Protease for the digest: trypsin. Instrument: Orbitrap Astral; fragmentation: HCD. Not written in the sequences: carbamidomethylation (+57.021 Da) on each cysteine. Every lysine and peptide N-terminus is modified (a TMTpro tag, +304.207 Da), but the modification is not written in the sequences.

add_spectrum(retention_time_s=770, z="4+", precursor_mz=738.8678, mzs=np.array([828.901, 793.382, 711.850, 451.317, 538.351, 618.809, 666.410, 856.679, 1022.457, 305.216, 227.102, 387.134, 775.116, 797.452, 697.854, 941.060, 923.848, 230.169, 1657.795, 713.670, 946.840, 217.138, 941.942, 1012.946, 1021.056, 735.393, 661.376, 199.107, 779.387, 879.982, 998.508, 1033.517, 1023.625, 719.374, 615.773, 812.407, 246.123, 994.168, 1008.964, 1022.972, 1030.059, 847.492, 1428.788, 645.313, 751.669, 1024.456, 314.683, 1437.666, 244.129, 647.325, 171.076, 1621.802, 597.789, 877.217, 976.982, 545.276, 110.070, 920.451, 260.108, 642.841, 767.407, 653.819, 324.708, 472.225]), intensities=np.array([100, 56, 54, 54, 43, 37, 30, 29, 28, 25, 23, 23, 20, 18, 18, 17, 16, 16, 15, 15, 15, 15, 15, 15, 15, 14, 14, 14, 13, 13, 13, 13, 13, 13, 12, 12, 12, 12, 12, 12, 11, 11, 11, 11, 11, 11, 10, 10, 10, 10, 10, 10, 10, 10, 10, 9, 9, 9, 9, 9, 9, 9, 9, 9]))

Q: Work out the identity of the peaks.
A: 451.317 -> y1, 538.351 -> y2, 666.410 -> y3, 797.452 -> y4, 545.276 -> b7++, 618.809 -> b8++, 711.850 -> b9++, 793.382 -> b10++, 828.901 -> b11++, 941.942 -> b13++, 324.708 -> y3-H2O++, 1012.946 -> b14-H2O++, 387.134 -> int(PEC), 305.216 -> cleaved tag

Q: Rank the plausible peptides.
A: DDRDSPVFWYAPECLMQSK
Confidence: 99%

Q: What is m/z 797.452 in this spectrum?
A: You are looking at y4 at m/z 797.452, which corresponds to the last 4 residues (MQSK), charge 1+.

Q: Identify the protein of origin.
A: Tyrosine-protein kinase JAK1 (JAK1, P23458), residues 1039 to 1057.

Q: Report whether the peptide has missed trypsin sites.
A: The chain stayed uncut after R3, which makes 1.

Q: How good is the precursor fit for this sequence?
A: Using the theoretical m/z of 738.8684, one obtains an error of -0.7 ppm.